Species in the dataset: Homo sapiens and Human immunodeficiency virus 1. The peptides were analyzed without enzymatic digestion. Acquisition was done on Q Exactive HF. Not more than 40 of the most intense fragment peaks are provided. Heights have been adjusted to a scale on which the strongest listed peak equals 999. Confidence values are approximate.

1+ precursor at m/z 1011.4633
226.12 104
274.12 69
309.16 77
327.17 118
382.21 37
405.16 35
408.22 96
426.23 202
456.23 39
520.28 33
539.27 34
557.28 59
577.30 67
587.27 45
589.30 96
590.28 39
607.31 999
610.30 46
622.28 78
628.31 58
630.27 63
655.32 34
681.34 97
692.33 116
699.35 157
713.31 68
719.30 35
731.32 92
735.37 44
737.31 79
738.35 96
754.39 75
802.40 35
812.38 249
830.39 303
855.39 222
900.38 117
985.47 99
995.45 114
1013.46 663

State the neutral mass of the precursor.
It is 1010.456 Da, since (m/z − 1.00728) × 1 gives that value.

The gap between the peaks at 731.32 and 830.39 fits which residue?
Gap of 99.07 observed, consistent with residue mass 99.07 for valine (V).

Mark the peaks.
- 607.31: y5
- 738.35: y6 +M
- 274.12: b3 +MAA
- 405.16: b4 +M
- 630.27: b6 +PQ
- 731.32: b7 +T
- 830.39: b8 +V
- 589.30: y5-H2O
- 590.28: y5-NH3
- 713.31: b7-H2O
- 812.38: b8-H2O
- 802.40: a8
- 226.12: internal PQ
- 309.16: internal PQT-H2O
- 327.17: internal PQT
- 426.23: internal PQTV

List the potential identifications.
MAAMPQTVY, probability 99%

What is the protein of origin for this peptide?
Stromal membrane-associated protein 2 (SMAP2, Q8WU79, Homo sapiens), residues 366 to 374.